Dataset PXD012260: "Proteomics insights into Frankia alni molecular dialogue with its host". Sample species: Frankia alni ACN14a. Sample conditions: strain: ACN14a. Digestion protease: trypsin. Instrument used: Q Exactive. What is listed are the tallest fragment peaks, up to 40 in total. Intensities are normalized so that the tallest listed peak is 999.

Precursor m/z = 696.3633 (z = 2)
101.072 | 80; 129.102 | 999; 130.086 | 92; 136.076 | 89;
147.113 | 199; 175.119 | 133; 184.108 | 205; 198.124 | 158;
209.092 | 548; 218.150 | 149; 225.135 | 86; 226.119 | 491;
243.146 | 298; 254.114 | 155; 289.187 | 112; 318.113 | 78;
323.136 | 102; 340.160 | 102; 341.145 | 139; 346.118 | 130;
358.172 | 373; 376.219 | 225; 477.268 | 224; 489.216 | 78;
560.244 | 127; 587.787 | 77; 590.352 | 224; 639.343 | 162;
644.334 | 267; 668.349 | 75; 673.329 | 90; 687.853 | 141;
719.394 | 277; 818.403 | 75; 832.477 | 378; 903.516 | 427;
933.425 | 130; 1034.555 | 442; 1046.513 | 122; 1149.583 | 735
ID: NKDMALELTSAAK
How sure: 99%
Close rivals: none
Monoisotopic mass: 1390.7126 Da | Share of listed intensity explained: 75% | Cleavages seen: 12 of 12 | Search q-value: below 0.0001 | Source protein: ATP-dependent protease, Hsp 100, part of multi-chaperone system with DnaK, DnaJ, and GrpE (clpB, Q0RB85) | Protein's organism: Frankia alni | Neutral mass: 1390.712 Da | Order not fixed by the main ion series: none
Ions assigned: {"147.113": "y1+", "218.150": "y2+", "289.187": "y3+", "376.219": "y4+", "477.268": "y5+", "590.352": "y6+", "719.394": "y7+", "832.477": "y8+", "903.516": "y9+", "1034.555": "y10+", "1149.583": "y11+", "639.343": "y12++", "243.146": "b2+", "358.172": "b3+", "489.216": "b4+", "560.244": "b5+", "673.329": "b6+", "587.787": "b11++", "129.102": "y1-H2O+", "130.086": "y1-NH3+", "225.135": "b2-H2O+", "226.119": "b2-NH3+", "340.160": "b3-H2O+", "341.145": "b3-NH3+", "687.853": "precursor-NH3++", "318.113": "DMA internal"}